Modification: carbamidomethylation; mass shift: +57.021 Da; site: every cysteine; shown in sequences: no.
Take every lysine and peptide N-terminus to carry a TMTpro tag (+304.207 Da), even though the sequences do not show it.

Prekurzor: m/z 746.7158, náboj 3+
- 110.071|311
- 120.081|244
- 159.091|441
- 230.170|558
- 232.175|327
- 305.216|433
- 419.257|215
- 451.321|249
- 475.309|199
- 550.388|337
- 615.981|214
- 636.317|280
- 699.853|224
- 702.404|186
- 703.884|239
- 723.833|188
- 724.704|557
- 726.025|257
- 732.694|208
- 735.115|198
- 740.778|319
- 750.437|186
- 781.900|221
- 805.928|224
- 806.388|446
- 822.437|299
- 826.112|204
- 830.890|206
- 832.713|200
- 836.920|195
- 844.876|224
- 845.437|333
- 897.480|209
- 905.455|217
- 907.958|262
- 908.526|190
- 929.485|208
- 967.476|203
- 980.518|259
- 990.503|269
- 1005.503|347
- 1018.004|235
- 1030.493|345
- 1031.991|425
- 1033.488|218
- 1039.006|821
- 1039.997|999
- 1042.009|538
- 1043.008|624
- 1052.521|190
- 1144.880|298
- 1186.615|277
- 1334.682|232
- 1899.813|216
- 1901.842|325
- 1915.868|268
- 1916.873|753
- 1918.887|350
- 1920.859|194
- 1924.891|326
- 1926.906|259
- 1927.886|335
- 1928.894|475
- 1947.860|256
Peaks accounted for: 451.321 y1 +K; 550.388 y2 +V; 1186.615 y7; 419.257 b1 +N; 806.388 b4 +EEE; 905.455 b5 +V; 1052.521 b6 +F; 836.920 y11-H2O^2+; 120.081 F immonium; 159.091 W immonium; 305.216 cleaved tag
Rank 1: NEEEVFAWNNEVK with a sodium ion in place of a proton (+21.982 Da); the site is not settled
Chance of being right: 0.75
Alternative assignments: none found
Precursor neutral mass: 2237.126 Da

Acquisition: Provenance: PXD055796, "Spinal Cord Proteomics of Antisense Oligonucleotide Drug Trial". Source species: Homo sapiens. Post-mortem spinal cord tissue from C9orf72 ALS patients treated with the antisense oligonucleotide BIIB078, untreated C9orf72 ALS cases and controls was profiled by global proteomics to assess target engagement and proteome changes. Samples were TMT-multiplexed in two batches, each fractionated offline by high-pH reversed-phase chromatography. Sample details: run type: fraction series; material: spinal cord tissue; extract: high-pH reversed-phase peptide fraction; fraction: 57. Digestion enzyme: trypsin. Instrument used: Orbitrap Astral. Fragmentation used: HCD.